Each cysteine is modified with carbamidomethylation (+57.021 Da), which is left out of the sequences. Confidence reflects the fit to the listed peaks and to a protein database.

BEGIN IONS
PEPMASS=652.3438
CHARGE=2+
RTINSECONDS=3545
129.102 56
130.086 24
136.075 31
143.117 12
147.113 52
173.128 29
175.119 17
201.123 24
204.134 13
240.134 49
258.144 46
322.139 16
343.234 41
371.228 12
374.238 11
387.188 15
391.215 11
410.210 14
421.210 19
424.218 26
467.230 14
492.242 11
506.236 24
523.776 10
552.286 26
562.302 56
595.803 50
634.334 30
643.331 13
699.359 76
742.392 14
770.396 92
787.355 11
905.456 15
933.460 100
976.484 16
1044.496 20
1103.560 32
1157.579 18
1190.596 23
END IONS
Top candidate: LSGLYAHGMGGIK
ID confidence: 99%
Next best: none
PTMs: none; Molecular formula: C58H94N16O16S; Theoretical neutral mass: 1302.6754 Da; Bond coverage: 10 of 12; Measured neutral mass: 1302.673 Da
What each peak is: y1-H2O+ 129.102, y1-NH3+ 130.086, Y immonium 136.075, y1+ 147.113, a2+ 173.128, b2+ 201.123, b3-H2O+ 240.134, b3+ 258.144, a4+ 343.234, b4+ 371.228, y4+ 374.238, int(SGLY) 421.210, y9++ 467.230, y10++ 523.776, y11++ 552.286, y6+ 562.302, y12++ 595.803, y7+ 699.359, b7+ 742.392, y8+ 770.396, y9+ 933.460, b11+ 1044.496, y11+ 1103.560, b12+ 1157.579, y12+ 1190.596

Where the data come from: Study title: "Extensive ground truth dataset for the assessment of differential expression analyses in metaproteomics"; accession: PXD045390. Proteins were subjected to digestion with trypsin. Fragment spectra were generated by HCD and measured on Orbitrap Exploris 480.